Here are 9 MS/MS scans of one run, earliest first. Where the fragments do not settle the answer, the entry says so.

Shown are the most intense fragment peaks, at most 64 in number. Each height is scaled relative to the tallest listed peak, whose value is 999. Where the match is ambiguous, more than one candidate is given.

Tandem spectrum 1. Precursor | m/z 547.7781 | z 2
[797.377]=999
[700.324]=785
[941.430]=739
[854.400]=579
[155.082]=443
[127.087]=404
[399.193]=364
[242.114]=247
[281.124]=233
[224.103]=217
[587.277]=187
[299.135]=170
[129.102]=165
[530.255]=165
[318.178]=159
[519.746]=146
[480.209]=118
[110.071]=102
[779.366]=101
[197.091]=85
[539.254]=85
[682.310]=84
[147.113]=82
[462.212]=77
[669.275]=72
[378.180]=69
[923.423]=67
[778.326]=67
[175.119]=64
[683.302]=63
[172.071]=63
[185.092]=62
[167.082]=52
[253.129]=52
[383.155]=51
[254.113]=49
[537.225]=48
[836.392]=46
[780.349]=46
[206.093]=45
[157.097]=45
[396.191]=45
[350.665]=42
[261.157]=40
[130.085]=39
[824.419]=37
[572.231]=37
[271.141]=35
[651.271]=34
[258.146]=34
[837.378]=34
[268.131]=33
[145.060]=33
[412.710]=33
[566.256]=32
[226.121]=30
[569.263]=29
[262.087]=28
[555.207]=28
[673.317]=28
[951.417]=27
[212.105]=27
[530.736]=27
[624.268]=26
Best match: unknown

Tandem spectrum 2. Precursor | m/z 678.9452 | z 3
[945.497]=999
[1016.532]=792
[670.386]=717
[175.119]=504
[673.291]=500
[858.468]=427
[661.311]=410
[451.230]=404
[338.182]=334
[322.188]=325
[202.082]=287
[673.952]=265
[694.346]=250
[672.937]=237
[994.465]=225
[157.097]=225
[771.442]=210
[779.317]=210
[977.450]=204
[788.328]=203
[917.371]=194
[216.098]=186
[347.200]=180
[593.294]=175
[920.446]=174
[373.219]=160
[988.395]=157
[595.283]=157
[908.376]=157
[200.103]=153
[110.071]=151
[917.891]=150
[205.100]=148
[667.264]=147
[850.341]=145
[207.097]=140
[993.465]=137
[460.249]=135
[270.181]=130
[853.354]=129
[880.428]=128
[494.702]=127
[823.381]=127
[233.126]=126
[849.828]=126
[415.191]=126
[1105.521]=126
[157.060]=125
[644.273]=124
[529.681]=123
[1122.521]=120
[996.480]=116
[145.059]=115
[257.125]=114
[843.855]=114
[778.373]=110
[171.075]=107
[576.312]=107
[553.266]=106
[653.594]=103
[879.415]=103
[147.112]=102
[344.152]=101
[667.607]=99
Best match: SNEESSEEKGPEVQEYR with a calcium ion in place of two protons (+37.947 Da) (unlocalised)
Estimated confidence: strong
Also possible: none
Assignments:
175.119 y1
202.082 b2
338.182 y2
529.681 b9^2+
595.283 y4
672.937 precursor-H2O^3+
694.346 y5
779.317 y13-H2O^2+
788.328 y13^2+
823.381 y6
843.855 y14-H2O^2+
908.376 y15-H2O^2+
917.371 y15^2+
920.446 y7
977.450 y8

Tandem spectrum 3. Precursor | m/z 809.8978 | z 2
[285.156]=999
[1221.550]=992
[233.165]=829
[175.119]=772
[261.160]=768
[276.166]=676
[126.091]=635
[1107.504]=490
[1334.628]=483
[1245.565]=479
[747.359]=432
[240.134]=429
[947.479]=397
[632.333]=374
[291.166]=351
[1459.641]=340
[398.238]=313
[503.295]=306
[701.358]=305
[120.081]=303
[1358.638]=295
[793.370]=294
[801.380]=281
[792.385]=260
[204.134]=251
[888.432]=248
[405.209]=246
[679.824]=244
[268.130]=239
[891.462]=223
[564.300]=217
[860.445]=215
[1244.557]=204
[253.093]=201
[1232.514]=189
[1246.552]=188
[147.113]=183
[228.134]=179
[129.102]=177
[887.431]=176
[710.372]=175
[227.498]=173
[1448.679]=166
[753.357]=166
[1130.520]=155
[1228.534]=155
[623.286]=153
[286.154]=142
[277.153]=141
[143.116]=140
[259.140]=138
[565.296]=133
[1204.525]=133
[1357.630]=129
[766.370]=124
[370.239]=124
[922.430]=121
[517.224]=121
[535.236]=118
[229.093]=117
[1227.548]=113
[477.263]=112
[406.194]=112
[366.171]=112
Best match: [Acetyl]-KNINC[Carbamidomethyl]SIDESLQR
Estimated confidence: weak
Also possible: K[Acetyl]NINC[Carbamidomethyl]SIDESLQR [very weak]
Assignments (first sequence):
143.116 a1
175.119 y1
268.130 b2-NH3
285.156 b2
286.154 y2-NH3
370.239 a3
398.238 b3
503.295 y4
632.333 y5
747.359 y6
801.380 precursor-NH3^2+
860.445 y7
947.479 y8
1107.504 y9
1204.525 y10-NH3
1221.550 y10
1334.628 y11
1448.679 y12

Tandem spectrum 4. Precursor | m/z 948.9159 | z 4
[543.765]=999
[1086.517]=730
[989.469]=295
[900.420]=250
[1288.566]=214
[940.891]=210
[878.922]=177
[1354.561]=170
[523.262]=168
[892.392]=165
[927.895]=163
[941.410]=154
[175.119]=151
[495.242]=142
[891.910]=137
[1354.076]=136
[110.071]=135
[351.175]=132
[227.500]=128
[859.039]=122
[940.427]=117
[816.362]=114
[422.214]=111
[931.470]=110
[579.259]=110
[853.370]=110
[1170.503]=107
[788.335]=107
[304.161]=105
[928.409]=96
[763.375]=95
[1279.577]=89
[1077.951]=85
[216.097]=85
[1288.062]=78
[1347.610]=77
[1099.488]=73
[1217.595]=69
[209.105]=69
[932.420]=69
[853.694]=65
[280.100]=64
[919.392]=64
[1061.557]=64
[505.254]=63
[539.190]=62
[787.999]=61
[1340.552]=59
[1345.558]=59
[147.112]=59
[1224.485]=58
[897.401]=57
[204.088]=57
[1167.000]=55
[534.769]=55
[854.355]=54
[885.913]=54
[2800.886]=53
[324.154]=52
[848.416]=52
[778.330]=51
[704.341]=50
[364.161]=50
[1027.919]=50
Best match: VNHATPSASYAHSADRDWYSDNEMPPEALSQGC[Carbamidomethyl]K at M+1
Estimated confidence: moderate
Also possible: VNHATPSASYAHSADRDWYSDN[Deamidated]EMPPEALSQGC[Carbamidomethyl]K [very weak]
Assignments (first sequence):
110.071 imm(H)
147.112 y1
216.097 internal SQ
324.154 internal PPE
351.175 b3
364.161 y3
422.214 b4
495.242 y9^2+
505.254 b5-H2O
523.262 b5
534.769 y10-H2O^2+
543.765 y10^2+
579.259 y5
763.375 y7
788.335 y14^2+
859.039 b23^3+
989.469 y9
1086.517 y10
1288.062 b23^2+
1288.566 b23^2+ M+1

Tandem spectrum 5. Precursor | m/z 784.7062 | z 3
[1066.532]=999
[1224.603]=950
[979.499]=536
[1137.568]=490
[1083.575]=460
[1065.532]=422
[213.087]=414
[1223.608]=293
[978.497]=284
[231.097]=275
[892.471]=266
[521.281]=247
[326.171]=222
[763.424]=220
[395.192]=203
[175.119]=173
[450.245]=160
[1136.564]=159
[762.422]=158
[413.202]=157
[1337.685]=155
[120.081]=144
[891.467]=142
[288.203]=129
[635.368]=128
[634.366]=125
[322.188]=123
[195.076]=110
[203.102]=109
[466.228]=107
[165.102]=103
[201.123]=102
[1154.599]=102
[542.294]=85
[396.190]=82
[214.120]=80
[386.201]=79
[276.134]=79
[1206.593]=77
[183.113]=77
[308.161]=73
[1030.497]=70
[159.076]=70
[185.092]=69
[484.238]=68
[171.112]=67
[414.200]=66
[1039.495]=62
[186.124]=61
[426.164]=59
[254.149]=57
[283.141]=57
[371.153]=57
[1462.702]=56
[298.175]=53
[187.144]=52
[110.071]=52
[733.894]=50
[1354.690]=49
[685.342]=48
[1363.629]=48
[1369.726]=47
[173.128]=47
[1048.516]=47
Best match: FQEN[Deamidated]GTIVVEGHELHEEDIR
Estimated confidence: very weak
Also possible: none
Assignments:
110.071 imm(H)
120.081 imm(F)
175.119 y1
276.134 b2
288.203 y2
386.201 y3-NH3
1030.497 y18-NH3^2+
1363.629 y11
1462.702 y12

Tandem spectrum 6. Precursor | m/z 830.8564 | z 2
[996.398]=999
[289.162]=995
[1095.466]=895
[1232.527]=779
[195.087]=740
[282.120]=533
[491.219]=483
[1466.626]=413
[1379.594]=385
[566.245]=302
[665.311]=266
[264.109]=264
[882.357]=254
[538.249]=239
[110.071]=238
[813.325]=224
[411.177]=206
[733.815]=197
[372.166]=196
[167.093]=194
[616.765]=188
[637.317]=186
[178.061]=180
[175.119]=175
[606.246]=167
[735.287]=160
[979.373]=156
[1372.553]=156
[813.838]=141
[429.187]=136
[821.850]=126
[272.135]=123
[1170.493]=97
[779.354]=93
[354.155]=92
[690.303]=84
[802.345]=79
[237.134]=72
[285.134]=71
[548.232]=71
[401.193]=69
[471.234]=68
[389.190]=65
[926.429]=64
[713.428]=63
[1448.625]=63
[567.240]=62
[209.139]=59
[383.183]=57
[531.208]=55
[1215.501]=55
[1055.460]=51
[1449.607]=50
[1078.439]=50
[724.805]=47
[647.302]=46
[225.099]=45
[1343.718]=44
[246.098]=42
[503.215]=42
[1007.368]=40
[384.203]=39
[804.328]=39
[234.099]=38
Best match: GHSFHVNFEDSDNR
Estimated confidence: very strong
Also possible: none
Chemical formula: C70H97N23O25
Theoretical neutral mass: 1659.7026 Da
Residues the ladder does not order: S11-D12
Assignments:
110.071 imm(H)
167.093 a2
175.119 y1
195.087 b2
209.139 internal HV-CO
225.099 internal HS
237.134 internal HV
264.109 b3-H2O
272.135 y2-NH3
282.120 b3
285.134 internal FH
289.162 y2
354.155 internal HSF-H2O
372.166 internal HSF
384.203 internal FHV
401.193 a4
411.177 b4-H2O
429.187 b4
471.234 internal SFHV
491.219 y4
538.249 a5
548.232 y9^2+
566.245 b5
606.246 y5
616.765 y10^2+
637.317 a6
647.302 b6-H2O
665.311 b6
690.303 y11^2+
724.805 y12-H2O^2+
733.815 y12^2+
735.287 y6
779.354 b7
802.345 y13^2+
821.850 precursor-H2O^2+
882.357 y7
926.429 b8
979.373 y8-NH3
996.398 y8
1055.460 b9
1078.439 y9-NH3
1095.466 y9
1170.493 b10
1215.501 y10-NH3
1232.527 y10
1372.553 b12
1379.594 y11
1448.625 y12-H2O
1449.607 y12-NH3
1466.626 y12

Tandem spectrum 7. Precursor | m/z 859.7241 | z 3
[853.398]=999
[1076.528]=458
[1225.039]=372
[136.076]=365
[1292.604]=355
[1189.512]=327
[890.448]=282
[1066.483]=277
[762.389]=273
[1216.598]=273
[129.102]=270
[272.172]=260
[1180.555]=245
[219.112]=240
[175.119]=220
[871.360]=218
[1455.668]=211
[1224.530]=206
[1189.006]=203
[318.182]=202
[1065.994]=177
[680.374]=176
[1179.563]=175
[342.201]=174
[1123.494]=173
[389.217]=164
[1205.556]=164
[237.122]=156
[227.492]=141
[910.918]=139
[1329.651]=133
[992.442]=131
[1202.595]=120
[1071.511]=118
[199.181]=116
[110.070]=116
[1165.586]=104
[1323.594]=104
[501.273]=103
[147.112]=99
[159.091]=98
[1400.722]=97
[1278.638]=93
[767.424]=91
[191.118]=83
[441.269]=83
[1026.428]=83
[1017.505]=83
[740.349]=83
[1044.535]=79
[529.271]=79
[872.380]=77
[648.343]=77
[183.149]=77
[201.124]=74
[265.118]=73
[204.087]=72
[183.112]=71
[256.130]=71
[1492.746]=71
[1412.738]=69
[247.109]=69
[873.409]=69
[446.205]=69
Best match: KAMDFYDPERHDEFDFISGTR at M+1
Estimated confidence: very strong
Also possible: none
Chemical formula: C114H162N30O37S
Theoretical neutral mass: 2575.1438 Da
Residues the ladder does not order: P8-E9, H11-D12, E13-D15, F16-T20
Assignments:
110.070 imm(H)
136.076 imm(Y)
175.119 y1
183.112 b2-NH3
446.205 b4
680.374 y6
740.349 y12^2+
853.398 y14^2+
871.360 b7
910.918 y15^2+
992.442 y16^2+
1065.994 y17^2+
1071.511 y9
1123.494 y18^2+
1189.006 y19^2+
1189.512 y19^2+ M+1
1224.530 y20^2+
1225.039 y20^2+ M+1
1323.594 y11

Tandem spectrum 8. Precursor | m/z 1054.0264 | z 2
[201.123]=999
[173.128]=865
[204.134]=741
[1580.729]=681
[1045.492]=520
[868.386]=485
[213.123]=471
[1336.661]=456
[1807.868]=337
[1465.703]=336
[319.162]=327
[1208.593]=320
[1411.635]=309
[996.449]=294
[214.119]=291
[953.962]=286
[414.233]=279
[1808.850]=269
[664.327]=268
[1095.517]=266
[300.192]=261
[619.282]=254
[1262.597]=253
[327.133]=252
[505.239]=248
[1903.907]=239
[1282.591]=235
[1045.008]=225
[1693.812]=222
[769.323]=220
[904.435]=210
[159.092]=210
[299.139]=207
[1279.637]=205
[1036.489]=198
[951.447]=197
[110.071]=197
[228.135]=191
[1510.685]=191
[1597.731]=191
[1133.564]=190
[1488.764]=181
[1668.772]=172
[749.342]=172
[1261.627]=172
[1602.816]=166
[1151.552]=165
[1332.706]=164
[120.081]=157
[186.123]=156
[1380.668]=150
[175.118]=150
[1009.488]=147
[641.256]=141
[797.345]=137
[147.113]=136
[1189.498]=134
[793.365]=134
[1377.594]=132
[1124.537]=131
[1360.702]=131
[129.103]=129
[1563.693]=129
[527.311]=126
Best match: unassigned

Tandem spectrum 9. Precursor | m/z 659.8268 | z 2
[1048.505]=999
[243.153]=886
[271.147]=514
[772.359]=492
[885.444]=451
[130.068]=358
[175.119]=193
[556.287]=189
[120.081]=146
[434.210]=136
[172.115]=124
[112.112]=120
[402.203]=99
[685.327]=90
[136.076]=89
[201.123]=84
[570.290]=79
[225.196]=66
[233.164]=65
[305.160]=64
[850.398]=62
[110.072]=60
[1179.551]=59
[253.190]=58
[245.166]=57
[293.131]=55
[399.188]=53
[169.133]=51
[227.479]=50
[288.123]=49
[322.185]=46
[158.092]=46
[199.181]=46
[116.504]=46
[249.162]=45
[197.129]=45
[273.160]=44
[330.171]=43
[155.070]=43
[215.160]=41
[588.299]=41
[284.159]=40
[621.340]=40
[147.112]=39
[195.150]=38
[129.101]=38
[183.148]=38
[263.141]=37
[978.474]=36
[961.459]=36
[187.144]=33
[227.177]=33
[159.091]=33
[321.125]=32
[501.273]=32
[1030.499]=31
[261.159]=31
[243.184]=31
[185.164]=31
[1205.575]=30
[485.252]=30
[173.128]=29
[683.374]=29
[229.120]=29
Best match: [Delta:H(2)C(2)]-IMYLSEAYFR
Estimated confidence: moderate
Also possible: none
Assignments:
112.112 a1
120.081 imm(F)
136.076 imm(Y)
158.092 y1-NH3
173.128 internal LS-CO
175.119 y1
201.123 internal LS
243.153 a2
271.147 b2
305.160 y2-NH3
322.185 y2
434.210 b3
485.252 y3
556.287 y4
685.327 y5
772.359 y6
885.444 y7
1030.499 y8-H2O
1048.505 y8
1179.551 y9

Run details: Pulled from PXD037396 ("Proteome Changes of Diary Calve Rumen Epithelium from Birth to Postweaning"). Sample from Bos taurus. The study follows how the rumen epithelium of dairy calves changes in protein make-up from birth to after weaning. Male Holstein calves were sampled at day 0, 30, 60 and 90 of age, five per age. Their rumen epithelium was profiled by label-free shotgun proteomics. Sample details: strain: Holstein; material: rumen epithelium. The proteins had been digested by trypsin. Acquired on Q Exactive HF with HCD.